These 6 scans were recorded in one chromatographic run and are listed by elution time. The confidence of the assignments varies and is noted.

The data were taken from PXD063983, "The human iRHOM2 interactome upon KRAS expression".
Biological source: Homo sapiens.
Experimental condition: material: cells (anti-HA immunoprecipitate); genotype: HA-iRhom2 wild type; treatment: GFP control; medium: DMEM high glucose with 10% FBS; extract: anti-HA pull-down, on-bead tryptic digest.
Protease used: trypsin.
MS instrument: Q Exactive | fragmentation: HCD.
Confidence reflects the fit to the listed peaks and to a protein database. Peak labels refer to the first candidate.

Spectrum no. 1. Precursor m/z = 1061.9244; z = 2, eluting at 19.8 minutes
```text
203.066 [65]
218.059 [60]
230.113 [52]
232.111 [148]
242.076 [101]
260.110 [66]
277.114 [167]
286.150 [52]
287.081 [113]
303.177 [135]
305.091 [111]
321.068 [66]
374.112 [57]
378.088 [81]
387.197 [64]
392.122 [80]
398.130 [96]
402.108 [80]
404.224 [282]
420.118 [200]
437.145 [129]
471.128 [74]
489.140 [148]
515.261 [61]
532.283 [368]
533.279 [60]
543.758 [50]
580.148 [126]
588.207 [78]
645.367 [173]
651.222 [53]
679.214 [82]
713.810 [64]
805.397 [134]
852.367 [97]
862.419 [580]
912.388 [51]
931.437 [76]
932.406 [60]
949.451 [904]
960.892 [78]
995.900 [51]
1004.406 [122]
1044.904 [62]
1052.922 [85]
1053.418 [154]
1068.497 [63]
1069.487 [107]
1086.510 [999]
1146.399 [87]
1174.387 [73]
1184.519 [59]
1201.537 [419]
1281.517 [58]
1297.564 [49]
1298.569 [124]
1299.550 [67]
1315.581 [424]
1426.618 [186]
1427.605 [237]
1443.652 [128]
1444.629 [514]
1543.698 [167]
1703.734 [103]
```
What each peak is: 1086.510 = y9 | 949.451 = y8 | 862.419 = y7 | 1444.629 = y12 | 1315.581 = y11 | 1201.537 = y10 | 532.283 = y4 | 404.224 = y3 | 1427.605 = y12-NH3 | 420.118 = b4 | 1426.618 = y12-H2O | 645.367 = y5 | 1543.698 = y13 | 1053.418 = prec-H2O^2+ iso1 | 303.177 = y2 | 805.397 = y6 | 580.148 = b5 | 1004.406 = y17^2+ | 287.081 = internal SGC[Carbamidomethyl]-H2O | 305.091 = internal SGC[Carbamidomethyl] | 1069.487 = y9-NH3 | 1703.734 = y14 | 242.076 = b3-H2O | 852.367 = y14^2+ | 1146.399 = a10 | 1052.922 = prec-H2O^2+ | 679.214 = b6 | 378.088 = internal GC[Carbamidomethyl]C[Carbamidomethyl] | 392.122 = a4 | 402.108 = b4-H2O | 960.892 = y16^2+ | 931.437 = y8-H2O | 1174.387 = b10 | 321.068 = internal C[Carbamidomethyl]C[Carbamidomethyl] | 203.066 = b2 | 387.197 = y3-NH3 | 713.810 = y12-H2O^2+ | 1068.497 = y9-H2O | 515.261 = y4-NH3 | 218.059 = internal GC[Carbamidomethyl] | 1184.519 = y10-NH3 | 651.222 = a6 | 230.113 = internal QT | 286.150 = y2-NH3 | 995.900 = y17-NH3^2+ | 543.758 = y9^2+ | 1297.564 = y11-H2O
Suggested sequence: DSGC[Carbamidomethyl]C[Carbamidomethyl]VQ[Deamidated]NDHSGC[Carbamidomethyl]IQTQR, probability 0.90; or DSGC[Carbamidomethyl]C[Carbamidomethyl]VQN[Deamidated]DHSGC[Carbamidomethyl]IQTQR, probability 0.05
Calculated monoisotopic mass: 2121.8262 Da
Bonds covered: 15 of 17
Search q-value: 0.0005
Protein: Inactive rhomboid protein 2 (RHBDF2, Q6PJF5)
Position in protein: 496-513
Protein's organism: Homo sapiens

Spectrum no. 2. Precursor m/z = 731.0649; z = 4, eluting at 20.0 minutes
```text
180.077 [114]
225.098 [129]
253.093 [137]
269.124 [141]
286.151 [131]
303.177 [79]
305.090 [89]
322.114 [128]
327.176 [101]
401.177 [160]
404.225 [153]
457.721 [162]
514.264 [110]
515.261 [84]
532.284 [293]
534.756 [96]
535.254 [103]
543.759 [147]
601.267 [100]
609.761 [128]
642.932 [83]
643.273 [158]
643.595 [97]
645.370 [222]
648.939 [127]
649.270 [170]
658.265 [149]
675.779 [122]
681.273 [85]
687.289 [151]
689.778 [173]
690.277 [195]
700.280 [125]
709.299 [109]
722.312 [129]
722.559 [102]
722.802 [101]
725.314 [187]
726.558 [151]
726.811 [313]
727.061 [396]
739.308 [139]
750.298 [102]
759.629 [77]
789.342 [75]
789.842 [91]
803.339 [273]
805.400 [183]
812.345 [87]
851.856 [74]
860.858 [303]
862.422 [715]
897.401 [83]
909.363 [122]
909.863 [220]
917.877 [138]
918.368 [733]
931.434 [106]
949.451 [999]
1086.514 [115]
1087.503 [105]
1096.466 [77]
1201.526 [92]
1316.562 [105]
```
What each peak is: 949.451 = y8 | 918.368 = b15^2+ | 862.422 = y7 | 727.061 = prec-NH3^4+ iso1 | 726.811 = prec-NH3^4+ | 860.858 = b14^2+ | 532.284 = y4 | 803.339 = b13^2+ | 645.370 = y5 | 909.863 = b15-NH3^2+ | 690.277 = b11^2+ iso1 | 805.400 = y6 | 689.778 = b11^2+ | 457.721 = b7^2+ | 401.177 = b3 | 404.225 = y3 | 726.558 = prec-H2O^4+ | 658.265 = b16^3+ | 543.759 = y9^2+ | 269.124 = b2-NH3 | 739.308 = b12^2+ | 253.093 = internal DH | 286.151 = b2 | 225.098 = internal HS | 609.761 = b10^2+ | 909.363 = b15-H2O^2+ | 1086.514 = y9 | 514.264 = b4 | 931.434 = y8-H2O | 1316.562 = y11 | 535.254 = y9-NH3^2+ | 601.267 = y10^2+ | 534.756 = y9-H2O^2+ | 1201.526 = y10 | 305.090 = internal SGC[Carbamidomethyl] | 681.273 = b11-NH3^2+ | 515.261 = y4-NH3 | 897.401 = b7-NH3 | 303.177 = y2 | 759.629 = b19^3+ | 851.856 = b14-H2O^2+
Suggested sequence: ERDLERDSGC[Carbamidomethyl]C[Carbamidomethyl]VQN[Deamidated]DHSGC[Carbamidomethyl]IQTQR, probability 0.95
Calculated monoisotopic mass: 2920.2247 Da
Bonds covered: 17 of 23
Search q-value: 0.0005
Protein: Inactive rhomboid protein 2 (RHBDF2, Q6PJF5)
Position in protein: 490-513
Protein's organism: Homo sapiens

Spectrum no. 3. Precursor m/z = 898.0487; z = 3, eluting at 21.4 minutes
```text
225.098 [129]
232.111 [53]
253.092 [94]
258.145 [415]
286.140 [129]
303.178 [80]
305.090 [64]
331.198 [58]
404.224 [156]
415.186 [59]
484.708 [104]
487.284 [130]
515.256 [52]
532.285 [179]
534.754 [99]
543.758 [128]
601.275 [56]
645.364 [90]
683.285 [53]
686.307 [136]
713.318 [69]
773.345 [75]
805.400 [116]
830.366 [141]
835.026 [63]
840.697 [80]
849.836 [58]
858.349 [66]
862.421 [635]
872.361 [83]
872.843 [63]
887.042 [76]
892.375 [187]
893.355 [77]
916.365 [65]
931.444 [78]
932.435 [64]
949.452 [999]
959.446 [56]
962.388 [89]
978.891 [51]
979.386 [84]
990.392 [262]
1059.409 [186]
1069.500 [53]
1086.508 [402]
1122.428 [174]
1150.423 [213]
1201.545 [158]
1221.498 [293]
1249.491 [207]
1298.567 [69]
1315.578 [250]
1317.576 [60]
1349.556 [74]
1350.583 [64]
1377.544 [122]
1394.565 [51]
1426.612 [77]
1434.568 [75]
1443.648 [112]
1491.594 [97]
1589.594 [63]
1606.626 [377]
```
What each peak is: 949.452 = y8 | 862.421 = y7 | 258.145 = a2 | 1086.508 = y9 | 1606.626 = b13 | 1221.498 = a10 | 990.392 = b8 | 1315.578 = y11 | 1150.423 = b9 | 1249.491 = b10 | 892.375 = prec-NH3^3+ | 532.285 = y4 | 1122.428 = a9 | 1201.545 = y10 | 404.224 = y3 | 830.366 = b7 | 686.307 = b5 | 225.098 = internal HS | 286.140 = b2 | 543.758 = y9^2+ | 1377.544 = b11 | 805.400 = y6 | 1443.648 = y12 | 534.754 = y9-H2O^2+ | 1491.594 = b12 | 253.092 = internal DH | 645.364 = y5 | 303.178 = y2 | 840.697 = y21^3+ | 931.444 = y8-H2O | 1426.612 = y12-NH3 | 773.345 = b6 | 1349.556 = a11 | 1298.567 = y11-NH3 | 713.318 = y12-H2O^2+ | 305.090 = internal SGC[Carbamidomethyl] | 932.435 = y8-NH3 | 1589.594 = b13-NH3 | 415.186 = b3 | 601.275 = y10^2+ | 1069.500 = y9-NH3 | 515.256 = y4-NH3
Suggested sequence: [Carbamidomethyl]-DLERDSGC[Carbamidomethyl]C[Carbamidomethyl]VQNDHSGC[Carbamidomethyl]IQTQR, probability 0.60; or D[Carbamidomethyl]LERDSGC[Carbamidomethyl]C[Carbamidomethyl]VQNDHSGC[Carbamidomethyl]IQTQR, probability 0.10

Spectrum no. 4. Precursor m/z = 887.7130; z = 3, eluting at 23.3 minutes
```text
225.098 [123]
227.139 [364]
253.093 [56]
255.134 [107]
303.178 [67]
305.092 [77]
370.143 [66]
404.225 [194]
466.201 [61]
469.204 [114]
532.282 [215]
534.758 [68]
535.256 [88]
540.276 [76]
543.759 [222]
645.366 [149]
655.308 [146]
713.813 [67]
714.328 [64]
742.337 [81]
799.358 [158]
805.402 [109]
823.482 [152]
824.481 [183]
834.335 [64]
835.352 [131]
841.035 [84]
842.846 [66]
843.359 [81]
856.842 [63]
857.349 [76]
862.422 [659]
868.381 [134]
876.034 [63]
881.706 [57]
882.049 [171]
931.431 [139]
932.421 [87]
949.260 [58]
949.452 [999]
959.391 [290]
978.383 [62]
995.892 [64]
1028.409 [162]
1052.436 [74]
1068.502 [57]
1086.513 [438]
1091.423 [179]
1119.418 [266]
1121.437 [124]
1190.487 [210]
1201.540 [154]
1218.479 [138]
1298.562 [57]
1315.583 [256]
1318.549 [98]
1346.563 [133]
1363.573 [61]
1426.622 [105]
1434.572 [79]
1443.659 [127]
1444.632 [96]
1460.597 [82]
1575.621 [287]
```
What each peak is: 949.452 = y8 | 862.422 = y7 | 1086.513 = y9 | 227.139 = a2 | 959.391 = b8 | 1575.621 = b13 | 1119.418 = b9 | 1315.583 = y11 | 543.759 = y9^2+ | 532.282 = y4 | 1190.487 = a10 | 404.225 = y3 | 1091.423 = a9 | 799.358 = b7 | 1201.540 = y10 | 645.366 = y5 | 655.308 = b5 | 1218.479 = b10 | 1346.563 = b11 | 225.098 = internal HS | 805.402 = y6 | 255.134 = b2 | 1426.622 = y12-NH3 | 1318.549 = a11 | 535.256 = y9-H2O^2+ iso1 | 932.421 = y8-NH3 | 1460.597 = b12 | 742.337 = b6 | 843.359 = y14-NH3^2+ | 305.092 = internal SGC[Carbamidomethyl] | 540.276 = b4 | 857.349 = b14^2+ iso1 | 1052.436 = y18-H2O^2+ | 534.758 = y9-H2O^2+ | 713.813 = y12-NH3^2+ | 303.178 = y2 | 856.842 = b14^2+ | 881.706 = prec-H2O^3+ | 1298.562 = y11-NH3 | 1068.502 = y9-H2O | 253.093 = internal DH
Suggested sequence: [Delta:H(2)C(2)]-DLERDSGC[Carbamidomethyl]C[Carbamidomethyl]VQNDHSGC[Carbamidomethyl]IQTQR, probability 0.90
Calculated monoisotopic mass: 2660.1126 Da
Bonds covered: 18 of 21
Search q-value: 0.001
Protein: Inactive rhomboid protein 2 (RHBDF2, Q6PJF5)
Position in protein: 492-513
Protein's organism: Homo sapiens

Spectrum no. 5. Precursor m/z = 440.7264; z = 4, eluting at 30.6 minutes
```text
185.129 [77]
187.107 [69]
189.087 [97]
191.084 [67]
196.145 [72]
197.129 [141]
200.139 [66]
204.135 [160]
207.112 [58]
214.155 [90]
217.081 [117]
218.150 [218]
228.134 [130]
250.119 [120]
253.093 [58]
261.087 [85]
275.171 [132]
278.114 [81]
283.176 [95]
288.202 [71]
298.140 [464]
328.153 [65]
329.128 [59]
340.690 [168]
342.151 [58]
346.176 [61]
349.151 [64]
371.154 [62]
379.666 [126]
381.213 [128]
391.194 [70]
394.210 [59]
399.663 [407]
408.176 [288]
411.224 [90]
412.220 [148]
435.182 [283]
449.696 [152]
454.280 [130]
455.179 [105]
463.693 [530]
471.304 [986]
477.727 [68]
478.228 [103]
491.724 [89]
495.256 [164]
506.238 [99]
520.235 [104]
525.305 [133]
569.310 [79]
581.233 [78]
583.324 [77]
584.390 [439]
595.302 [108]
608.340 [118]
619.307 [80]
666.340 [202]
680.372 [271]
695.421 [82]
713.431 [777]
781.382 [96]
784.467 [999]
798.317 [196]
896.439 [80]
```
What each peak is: 463.693 = b7^2+ | 399.663 = b6^2+ | 218.150 = y2 | 798.317 = b6 | 495.256 = y4 | 381.213 = y3 | 608.340 = y5 | 455.179 = b7-NH3^2+ | 520.235 = b8^2+ | 478.228 = y4-NH3 | 200.139 = y2-H2O | 349.151 = internal NYA | 329.128 = b2-NH3 | 342.151 = b5^2+
Suggested sequence: [Carbamidomethyl]-C[Carbamidomethyl]KAEHDQLLLNYAK, probability 0.40; or C[Carbamidomethyl]K[Carbamidomethyl]AEHDQLLLNYAK, probability 0.30; or C[Carbamidomethyl]KAEH[Carbamidomethyl]DQLLLNYAK, probability 0.05

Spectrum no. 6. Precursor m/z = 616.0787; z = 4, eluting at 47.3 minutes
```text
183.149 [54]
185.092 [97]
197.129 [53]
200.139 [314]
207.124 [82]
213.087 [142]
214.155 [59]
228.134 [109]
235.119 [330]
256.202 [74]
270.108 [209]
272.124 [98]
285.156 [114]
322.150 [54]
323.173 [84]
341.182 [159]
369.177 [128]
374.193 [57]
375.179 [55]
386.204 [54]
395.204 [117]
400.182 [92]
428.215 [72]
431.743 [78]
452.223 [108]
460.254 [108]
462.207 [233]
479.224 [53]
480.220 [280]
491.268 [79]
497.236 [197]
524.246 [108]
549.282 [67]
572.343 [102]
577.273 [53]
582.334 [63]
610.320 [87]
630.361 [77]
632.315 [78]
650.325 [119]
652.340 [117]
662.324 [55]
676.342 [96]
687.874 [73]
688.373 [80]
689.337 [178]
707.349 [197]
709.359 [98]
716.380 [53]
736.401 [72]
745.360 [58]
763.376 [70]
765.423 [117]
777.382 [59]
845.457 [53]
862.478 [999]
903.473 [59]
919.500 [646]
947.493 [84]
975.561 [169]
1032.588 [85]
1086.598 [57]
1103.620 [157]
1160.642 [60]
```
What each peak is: 862.478 = y7 | 200.139 = a2 | 480.220 = internal PHSAS | 270.108 = internal PDG | 497.236 = internal PDGVQ | 707.349 = b7 | 689.337 = b7-H2O | 975.561 = y8 | 1103.620 = y9 | 369.177 = internal PDGV | 765.423 = y6 | 652.340 = y5 | 395.204 = y3 | 285.156 = internal GVQ | 228.134 = b2 | 524.246 = y4 | 272.124 = internal DGV | 400.182 = internal DGVQ | 610.320 = internal PDGVQI | 688.373 = y12^2+ iso1 | 491.268 = y13^3+ | 431.743 = y7^2+ | 630.361 = y11^2+ | 687.874 = y12^2+ | 736.401 = y13^2+ | 549.282 = b5 | 903.473 = b9 | 1086.598 = y9-NH3 | 322.150 = internal PHS | 577.273 = internal PHSASP | 845.457 = y7-NH3
Suggested sequence: [Carbamidomethyl]-GIPHSASPVSPDGVQIPLKEYGR, probability 0.55; or GIPH[Carbamidomethyl]SASPVSPDGVQIPLKEYGR, probability 0.10